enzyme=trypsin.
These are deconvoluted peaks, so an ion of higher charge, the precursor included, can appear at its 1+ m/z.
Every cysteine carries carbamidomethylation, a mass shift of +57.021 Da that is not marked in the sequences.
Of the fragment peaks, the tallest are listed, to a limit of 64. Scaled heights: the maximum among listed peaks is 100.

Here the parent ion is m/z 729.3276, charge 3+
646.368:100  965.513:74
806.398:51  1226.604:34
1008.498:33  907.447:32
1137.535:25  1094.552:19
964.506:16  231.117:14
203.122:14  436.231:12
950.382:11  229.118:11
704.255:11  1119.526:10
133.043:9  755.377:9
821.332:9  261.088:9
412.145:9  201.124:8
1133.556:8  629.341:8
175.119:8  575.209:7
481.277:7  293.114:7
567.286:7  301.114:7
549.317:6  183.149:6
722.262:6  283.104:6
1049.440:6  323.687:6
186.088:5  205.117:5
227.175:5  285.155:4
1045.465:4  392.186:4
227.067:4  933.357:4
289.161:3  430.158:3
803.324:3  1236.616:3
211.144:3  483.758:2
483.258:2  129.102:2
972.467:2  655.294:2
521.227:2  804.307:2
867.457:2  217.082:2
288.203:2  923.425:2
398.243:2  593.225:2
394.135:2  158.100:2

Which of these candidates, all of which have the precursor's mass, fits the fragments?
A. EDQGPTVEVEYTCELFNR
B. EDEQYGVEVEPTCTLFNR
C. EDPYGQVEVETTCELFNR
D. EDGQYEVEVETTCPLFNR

D
The b and y ion matches total 5 for A, 11 for B, 4 for C and 17 for D.

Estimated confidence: 0.99
Identified fragments: 133.043 = Imm-C(cam); 175.119 = y1; 183.149 = PL-CO internal; 186.088 = GQ internal; 201.124 = EV-CO internal; 211.144 = PL internal; 217.082 = a2; 227.067 = b2-H2O; 229.118 = EV internal; 289.161 = y2; 293.114 = YE internal; 301.114 = DGQ internal; 323.687 = y5 2+; 412.145 = b4-H2O; 430.158 = b4; 436.231 = y3; 521.227 = YEVE internal; 549.317 = y4; 575.209 = b5-H2O; 593.225 = b5; 629.341 = y5-NH3; 646.368 = y5; 704.255 = b6-H2O; 722.262 = b6; 803.324 = b7-H2O; 804.307 = b7-NH3; 806.398 = y6; 821.332 = b7; 907.447 = y7; 933.357 = b8-NH3; 950.382 = b8; 1008.498 = y8; 1049.440 = b9; 1119.526 = y9-H2O; 1137.535 = y9; 1236.616 = y10